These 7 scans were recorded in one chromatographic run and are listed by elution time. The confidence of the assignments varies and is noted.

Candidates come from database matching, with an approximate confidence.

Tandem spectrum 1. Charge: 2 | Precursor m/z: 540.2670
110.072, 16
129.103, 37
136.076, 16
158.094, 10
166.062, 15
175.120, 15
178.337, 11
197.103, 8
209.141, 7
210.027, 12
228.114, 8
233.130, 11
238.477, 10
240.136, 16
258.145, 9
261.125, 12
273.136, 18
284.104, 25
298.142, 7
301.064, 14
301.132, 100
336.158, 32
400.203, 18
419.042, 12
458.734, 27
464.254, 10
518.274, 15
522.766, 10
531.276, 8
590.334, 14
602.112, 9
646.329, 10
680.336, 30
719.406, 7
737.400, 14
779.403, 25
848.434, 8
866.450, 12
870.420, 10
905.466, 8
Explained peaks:
336.158 → y3
464.254 → y4
680.336 → y6
779.403 → y7
458.734 → y8²⁺
301.132 → b2
400.203 → b3
273.136 → a2
233.130 → int. PY-CO
261.125 → int. PY
110.072 → imm. H
136.076 → imm. Y
Top hit: YHVSEKPYG - 99%

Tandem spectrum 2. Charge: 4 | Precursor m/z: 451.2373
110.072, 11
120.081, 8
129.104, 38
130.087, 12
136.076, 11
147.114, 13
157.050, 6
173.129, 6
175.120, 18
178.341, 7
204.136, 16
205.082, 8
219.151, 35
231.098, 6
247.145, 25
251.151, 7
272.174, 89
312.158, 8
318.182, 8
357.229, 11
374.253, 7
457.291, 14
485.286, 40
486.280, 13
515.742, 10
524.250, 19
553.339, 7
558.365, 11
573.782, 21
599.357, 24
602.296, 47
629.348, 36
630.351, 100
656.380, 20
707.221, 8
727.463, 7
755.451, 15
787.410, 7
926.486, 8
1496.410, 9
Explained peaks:
175.120 → y1
524.250 → y8²⁺
573.782 → y9²⁺
602.296 → y10²⁺
357.229 → b3
599.357 → b5
656.380 → b6
755.451 → b7
515.742 → y8-NH3²⁺
Top hit: RLSQ[Deamidated]IGVENTEENRR - 85%

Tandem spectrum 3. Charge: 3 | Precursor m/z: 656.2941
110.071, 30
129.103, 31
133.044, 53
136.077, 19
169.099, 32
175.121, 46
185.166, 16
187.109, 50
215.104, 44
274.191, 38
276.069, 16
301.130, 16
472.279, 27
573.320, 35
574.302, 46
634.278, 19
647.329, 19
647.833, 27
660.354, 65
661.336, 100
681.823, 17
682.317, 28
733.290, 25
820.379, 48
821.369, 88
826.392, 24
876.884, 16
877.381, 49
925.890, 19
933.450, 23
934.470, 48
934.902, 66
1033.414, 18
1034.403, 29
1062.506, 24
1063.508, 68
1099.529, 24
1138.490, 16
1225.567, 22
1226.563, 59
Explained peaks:
175.121 → y1
274.191 → y2
574.302 → y5
661.336 → y6
821.369 → y7
1063.508 → y9
1226.563 → y10
682.317 → y11²⁺
876.884 → y14²⁺
215.104 → b2
1033.414 → b8
925.890 → y15-NH3²⁺
187.109 → a2
276.069 → int. DC[Carbamidomethyl]
110.071 → imm. H
133.044 → imm. C(cam)
136.077 → imm. Y
Top hit: VDC[Carbamidomethyl]TQHYELC[Carbamidomethyl]SGNQ[Deamidated]VR - 45% / VDC[Carbamidomethyl]TQHYELC[Carbamidomethyl]SGNQVR as its M+1 isotope - 35% / VDC[Carbamidomethyl]TQ[Deamidated]HYELC[Carbamidomethyl]SGNQVR - 10% / VDC[Carbamidomethyl]TQHYELC[Carbamidomethyl]SGN[Deamidated]QVR - 5%

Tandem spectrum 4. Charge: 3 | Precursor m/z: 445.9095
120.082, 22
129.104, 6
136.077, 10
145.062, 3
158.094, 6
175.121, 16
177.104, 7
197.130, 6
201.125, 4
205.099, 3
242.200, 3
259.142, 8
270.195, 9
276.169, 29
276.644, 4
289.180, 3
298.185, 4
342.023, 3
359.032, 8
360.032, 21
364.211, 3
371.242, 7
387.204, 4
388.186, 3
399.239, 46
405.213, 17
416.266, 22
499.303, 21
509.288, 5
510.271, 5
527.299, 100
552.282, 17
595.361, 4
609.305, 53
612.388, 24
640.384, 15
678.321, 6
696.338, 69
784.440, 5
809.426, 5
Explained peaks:
175.121 → y1
609.305 → y4
696.338 → y5
809.426 → y6
405.213 → y6²⁺
527.299 → b4
640.384 → b5
364.211 → b6²⁺
158.094 → y1-NH3
678.321 → y5-H2O
509.288 → b4-H2O
510.271 → b4-NH3
499.303 → a4
612.388 → a5
201.125 → int. LS
136.077 → imm. Y
Top hit: [Carbamidomethyl]-RLAELSDYRR - 20% / RLAE[Carbamidomethyl]LSDYRR - 15%
The doubt is over which residue is modified.

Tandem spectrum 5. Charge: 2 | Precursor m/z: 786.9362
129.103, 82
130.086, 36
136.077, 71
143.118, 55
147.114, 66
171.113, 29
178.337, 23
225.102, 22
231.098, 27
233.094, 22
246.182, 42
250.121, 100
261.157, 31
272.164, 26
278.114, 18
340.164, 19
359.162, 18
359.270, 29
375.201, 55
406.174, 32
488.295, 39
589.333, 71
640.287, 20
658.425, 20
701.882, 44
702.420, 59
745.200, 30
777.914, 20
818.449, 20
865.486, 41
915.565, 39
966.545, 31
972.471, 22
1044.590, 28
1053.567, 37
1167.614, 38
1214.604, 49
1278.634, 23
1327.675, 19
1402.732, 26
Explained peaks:
147.114 → y1
246.182 → y2
359.270 → y3
658.425 → y6
915.565 → y8
1044.590 → y9
1402.732 → y12
701.882 → y12²⁺
171.113 → b2
272.164 → b3
972.471 → b9
1214.604 → b11
1327.675 → b12
129.103 → y1-H2O
130.086 → y1-NH3
640.287 → b6-H2O
143.118 → a2
777.914 → parent-H2O²⁺
Top hit: GITEQQ[Deamidated]KEGLEIVK - 95% / GITEQ[Deamidated]QKEGLEIVK - 5%
The doubt is over which residue is modified.

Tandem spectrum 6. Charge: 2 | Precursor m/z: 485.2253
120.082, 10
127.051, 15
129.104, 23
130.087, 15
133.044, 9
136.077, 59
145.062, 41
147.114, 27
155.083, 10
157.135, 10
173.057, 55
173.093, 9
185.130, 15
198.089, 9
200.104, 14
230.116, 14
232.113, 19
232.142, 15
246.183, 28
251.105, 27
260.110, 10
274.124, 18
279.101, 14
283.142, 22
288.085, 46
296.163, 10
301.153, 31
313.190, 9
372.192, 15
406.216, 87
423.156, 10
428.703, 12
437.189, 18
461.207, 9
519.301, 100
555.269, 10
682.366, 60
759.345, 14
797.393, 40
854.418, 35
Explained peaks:
147.114 → y1
246.183 → y2
406.216 → y3
519.301 → y4
682.366 → y5
797.393 → y6
854.418 → y7
173.057 → b2
288.085 → b3
129.104 → y1-H2O
130.087 → y1-NH3
145.062 → a2
232.113 → int. C[Carbamidomethyl]V-CO
251.105 → int. DY-CO
260.110 → int. C[Carbamidomethyl]V
274.124 → int. LC[Carbamidomethyl]
279.101 → int. DY
437.189 → int. YLC[Carbamidomethyl]
133.044 → imm. C(cam)
136.077 → imm. Y
Top hit: N[Deamidated]GDYLC[Carbamidomethyl]VK - 99%

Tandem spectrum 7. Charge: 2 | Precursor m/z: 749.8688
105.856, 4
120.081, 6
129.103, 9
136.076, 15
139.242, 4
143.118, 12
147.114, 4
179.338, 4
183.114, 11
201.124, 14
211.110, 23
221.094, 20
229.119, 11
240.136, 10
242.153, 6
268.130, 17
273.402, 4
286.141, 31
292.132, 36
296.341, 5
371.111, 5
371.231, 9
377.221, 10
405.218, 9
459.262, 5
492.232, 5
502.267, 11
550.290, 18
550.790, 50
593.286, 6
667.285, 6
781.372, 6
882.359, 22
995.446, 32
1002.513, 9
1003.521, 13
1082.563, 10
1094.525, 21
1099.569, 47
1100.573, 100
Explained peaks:
147.114 → y1
492.232 → y4
593.286 → y5
882.359 → y7
995.446 → y8
221.094 → b2
292.132 → b3
405.218 → b4
1094.525 → b10
129.103 → y1-H2O
377.221 → a4
242.153 → int. GAL
136.076 → imm. Y
Top hit: YGALVIC[Carbamidomethyl]ETSEQ[Deamidated]K - 95%

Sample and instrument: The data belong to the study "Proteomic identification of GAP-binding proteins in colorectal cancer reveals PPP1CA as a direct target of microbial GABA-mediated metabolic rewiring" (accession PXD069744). Taxon: Homo sapiens. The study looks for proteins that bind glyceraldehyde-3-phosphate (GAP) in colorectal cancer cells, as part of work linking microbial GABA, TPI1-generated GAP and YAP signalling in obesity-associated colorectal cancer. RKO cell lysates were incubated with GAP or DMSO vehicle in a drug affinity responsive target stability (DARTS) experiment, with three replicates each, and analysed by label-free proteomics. Recorded for this sample: strain: RKO; material: cell lysate; health: colorectal cancer; treatment: vehicle (DMSO). Digestion protease: trypsin. Spectra were recorded on Orbitrap Fusion Lumos using HCD fragmentation.